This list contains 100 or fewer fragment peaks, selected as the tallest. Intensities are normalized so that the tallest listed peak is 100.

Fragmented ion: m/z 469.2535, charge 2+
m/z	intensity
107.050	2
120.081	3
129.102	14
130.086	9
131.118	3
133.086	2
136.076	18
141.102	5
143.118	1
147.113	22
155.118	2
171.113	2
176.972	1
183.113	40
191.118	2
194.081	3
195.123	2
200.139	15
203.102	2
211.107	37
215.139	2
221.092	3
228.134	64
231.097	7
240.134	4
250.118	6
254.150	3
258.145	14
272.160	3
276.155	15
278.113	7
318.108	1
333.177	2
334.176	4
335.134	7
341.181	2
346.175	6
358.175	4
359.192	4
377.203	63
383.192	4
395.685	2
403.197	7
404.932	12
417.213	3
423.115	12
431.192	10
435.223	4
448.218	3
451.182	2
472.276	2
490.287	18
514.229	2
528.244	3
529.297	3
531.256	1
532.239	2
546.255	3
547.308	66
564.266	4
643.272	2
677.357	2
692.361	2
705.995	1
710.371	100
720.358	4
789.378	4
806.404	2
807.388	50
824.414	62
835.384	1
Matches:
1. LNYGITEK, 99%
Chemical formula: C42H68N10O14; Calculated mass: 936.4916 Da; Mass error: +0.9 ppm; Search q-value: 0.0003; Order taken from the database: none
Ion assignments:
129.10	y1-H2O+
130.09	y1-NH3+
136.08	imm. Y
143.12	int GI-CO
147.11	y1+
171.11	int GI
200.14	a2+
203.10	int TE-CO
211.11	b2-NH3+
215.14	int IT
221.09	int YG
228.13	b2+
231.10	int TE
250.12	int NY-CO
254.15	int GIT-H2O
258.15	y2-H2O+
272.16	int GIT
276.16	y2+
278.11	int NY
334.18	int YGI
335.13	int NYG
359.19	y3-H2O+
377.20	y3+
431.19	b4-NH3+
435.22	int YGIT
448.22	b4+
472.28	y4-H2O+
490.29	y4+
529.30	y5-H2O+
547.31	y5+
692.36	y6-H2O+
710.37	y6+
806.40	y7-H2O+
807.39	y7-NH3+
824.41	y7+

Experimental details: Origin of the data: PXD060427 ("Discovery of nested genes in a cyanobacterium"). The sample is from Synechocystis sp. PCC 6803. The sample: strain: PCC 6803 wild type; material: cells; genotype: wild type carrying rhamnose-inducible FLAG-tagged protein plasmid; medium: CD medium, high-density cultivation; time: 24 h after rhamnose induction; extract: anti-FLAG co-immunoprecipitation eluate. Protein cleavage by trypsin. Instrument of acquisition: Q Exactive HF. Fragment peaks have been charge-reduced to 1+ wherever their charge could be determined.